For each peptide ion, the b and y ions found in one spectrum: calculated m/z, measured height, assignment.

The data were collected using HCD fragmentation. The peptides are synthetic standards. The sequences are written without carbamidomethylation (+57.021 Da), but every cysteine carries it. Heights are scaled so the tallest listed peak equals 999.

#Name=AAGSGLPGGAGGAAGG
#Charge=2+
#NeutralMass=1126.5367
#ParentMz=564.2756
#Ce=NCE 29
133.061=320 (y(2)); 143.081=70 (b(2))
200.103=40 (b(3)); 204.098=160 (y(3))
275.135=20 (y(4)); 287.135=40 (b(4))
344.156=90 (b(5)); 389.178=40 (y(6))
457.241=270 (b(6)); 460.215=20 (y(7))
517.237=30 (y(8)); 554.293=20 (b(7))
574.258=40 (y(9)); 611.315=10 (b(8))
668.336=20 (b(9)); 671.311=999 (y(10))
739.373=60 (b(10)); 784.395=20 (y(11))
796.395=20 (b(11)); 853.416=200 (b(12))
924.453=240 (b(13)); 995.490=70 (b(14))

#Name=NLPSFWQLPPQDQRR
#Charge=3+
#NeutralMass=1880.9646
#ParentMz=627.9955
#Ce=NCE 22
228.134=140 (b(2)); 448.738=30 (y(7)^2)
459.279=10 (y(3)); 505.281=10 (y(8)^2)
569.310=20 (y(9)^2); 662.349=50 (y(10)^2)
735.884=30 (y(11)^2); 779.400=50 (y(12)^2)
827.926=999 (y(13)^2)

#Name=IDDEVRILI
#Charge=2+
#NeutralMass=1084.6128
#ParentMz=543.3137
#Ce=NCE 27
132.102=480 (y(1)); 229.118=559 (b(2))
245.186=270 (y(2)); 344.145=170 (b(3))
364.682=160 (b(6)^2); 421.224=240 (b(7)^2)
473.188=120 (b(4)); 477.766=240 (b(8)^2)
514.371=290 (y(4)); 613.440=320 (y(5))
728.357=320 (b(6)); 742.482=230 (y(6))
841.441=969 (b(7)); 857.509=999 (y(7))
954.525=529 (b(8)); 972.536=969 (y(8))

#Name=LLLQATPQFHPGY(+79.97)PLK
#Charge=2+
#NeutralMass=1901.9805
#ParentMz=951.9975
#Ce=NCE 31
147.113=70 (y(1)); 227.175=539 (b(2))
340.259=100 (b(3)); 357.250=190 (y(3))
468.318=40 (b(4)); 539.355=80 (b(5))
600.279=20 (y(4)); 632.300=140 (y(10)^2)
640.403=40 (b(6)); 657.301=30 (y(5))
682.824=80 (y(11)^2); 754.354=719 (y(6))
838.913=130 (y(14)^2); 891.412=120 (y(7))
895.456=30 (y(15)^2); 1038.481=110 (y(8))
1263.592=999 (y(10)); 1364.640=200 (y(11))
1435.677=200 (y(12)); 1546.745=120 (b(13))

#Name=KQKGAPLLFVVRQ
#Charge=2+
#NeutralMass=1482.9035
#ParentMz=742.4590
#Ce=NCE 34
147.076=340 (y(1)); 257.161=270 (b(2))
303.178=60 (y(2)); 385.256=60 (b(3))
402.246=60 (y(3)); 442.277=30 (b(4))
486.305=30 (y(8)^2); 501.314=80 (y(4))
513.314=180 (b(5)); 541.840=20 (b(10)^2)
614.382=260 (y(11)^2); 648.383=180 (y(5))
669.424=160 (b(12)^2); 723.451=20 (b(7))
761.467=140 (y(6)); 836.535=20 (b(8))
874.551=50 (y(7)); 971.604=999 (y(8))
983.604=20 (b(9)); 1042.641=150 (y(9))
1082.672=40 (b(10)); 1099.662=689 (y(10))
1227.757=480 (y(11)); 1355.816=70 (y(12))

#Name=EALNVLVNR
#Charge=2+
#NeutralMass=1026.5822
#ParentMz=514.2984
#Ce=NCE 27
175.119=40 (y(1)); 201.087=240 (b(2))
289.162=200 (y(2)); 314.171=60 (b(3))
357.716=20 (y(6)^2); 388.230=490 (y(3))
414.259=60 (y(7)^2); 428.214=60 (b(4))
501.314=999 (y(4)); 527.282=70 (b(5))
600.383=390 (y(5)); 640.366=10 (b(6))
714.426=529 (y(6)); 827.510=200 (y(7))
898.547=20 (y(8))

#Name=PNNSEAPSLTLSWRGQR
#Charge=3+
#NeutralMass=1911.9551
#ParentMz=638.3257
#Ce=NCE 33
175.119=140 (y(1)); 212.103=330 (b(2))
326.146=90 (b(3)); 360.199=70 (y(3))
413.178=40 (b(4)); 502.275=30 (y(8)^2)
542.221=20 (b(5)); 558.817=30 (y(9)^2)
602.333=60 (y(10)^2); 650.860=999 (y(11)^2)
686.378=799 (y(12)^2); 750.900=370 (y(13)^2)
794.416=579 (y(14)^2); 851.437=729 (y(15)^2)
908.458=739 (y(16)^2); 1300.712=30 (y(11))

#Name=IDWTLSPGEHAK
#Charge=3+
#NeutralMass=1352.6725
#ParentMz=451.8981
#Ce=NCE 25
147.113=100 (y(1)); 218.150=40 (y(2))
229.118=380 (b(2)); 319.666=689 (y(6)^2)
355.209=80 (y(3)); 363.182=200 (y(7)^2)
415.198=50 (b(3)); 419.725=30 (y(8)^2)
470.248=110 (y(9)^2); 484.251=20 (y(4))
516.245=190 (b(4)); 541.273=200 (y(5))
563.288=310 (y(10)^2); 604.291=10 (b(11)^2)
620.801=200 (y(11)^2); 629.329=60 (b(5))
638.326=999 (y(6)); 716.361=20 (b(6))
725.358=599 (y(7)); 838.442=300 (y(8))
939.489=230 (y(9))